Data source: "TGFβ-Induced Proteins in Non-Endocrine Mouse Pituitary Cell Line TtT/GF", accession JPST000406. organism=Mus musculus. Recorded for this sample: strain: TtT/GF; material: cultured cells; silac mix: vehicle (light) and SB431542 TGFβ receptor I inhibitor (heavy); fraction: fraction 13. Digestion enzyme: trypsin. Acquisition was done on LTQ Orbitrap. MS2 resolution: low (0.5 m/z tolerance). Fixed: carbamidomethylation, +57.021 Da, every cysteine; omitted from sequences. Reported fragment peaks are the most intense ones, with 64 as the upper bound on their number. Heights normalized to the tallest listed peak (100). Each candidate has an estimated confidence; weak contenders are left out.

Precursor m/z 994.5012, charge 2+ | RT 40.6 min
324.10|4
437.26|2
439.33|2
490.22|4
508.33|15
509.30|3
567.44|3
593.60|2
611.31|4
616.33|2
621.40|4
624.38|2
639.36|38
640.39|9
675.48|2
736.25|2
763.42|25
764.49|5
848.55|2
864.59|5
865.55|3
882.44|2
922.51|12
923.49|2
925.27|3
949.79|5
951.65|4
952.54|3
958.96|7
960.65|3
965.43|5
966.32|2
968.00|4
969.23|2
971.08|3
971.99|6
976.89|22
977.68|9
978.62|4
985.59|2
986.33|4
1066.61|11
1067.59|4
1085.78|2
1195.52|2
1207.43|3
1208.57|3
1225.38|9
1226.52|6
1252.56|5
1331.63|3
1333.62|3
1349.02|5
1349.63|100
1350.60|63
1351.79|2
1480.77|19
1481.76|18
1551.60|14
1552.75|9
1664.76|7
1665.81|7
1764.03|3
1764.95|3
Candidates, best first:
1. SHVLAMPGETTTPVQGSNR[+6.0201] (99%)
Modified residues: a heavy SILAC label on R19
Formula: C76[13C]6H136N26O29S
Calculated mass: 1986.9889 Da
Cleavages seen: 12 of 18
Protein: Zinc finger CCCH-type antiviral protein 1 (Zc3hav1, Q3UPF5)
Protein positions: 516-534
Measured neutral mass: 1986.988 Da
Stretches of unproven order: S1-H2, G8-E9, P13-V14, G16-R19
Matched peaks:
324.10,b3
437.26,b4
439.33,y4
490.22,b5-H2O
508.33,b5
509.30,b5+i
567.44,y5
611.31,a6
621.40,b6-H2O
639.36,b6
640.39,b6+i
763.42,y7
764.49,y7+i
864.59,y8
865.55,y8+i
882.44,y17^2
922.51,b9
923.49,b9+i
965.43,y9
966.32,y9+i
985.59,prec-H2O^2
1066.61,y10
1067.59,y10+i
1225.38,b12
1226.52,b12+i
1252.56,y12
1331.63,y13-H2O
1349.63,y13
1350.60,y13+i
1480.77,y14
1481.76,y14+i
1551.60,y15
1552.75,y15+i
1664.76,y16
1764.03,y17
1764.95,y17+i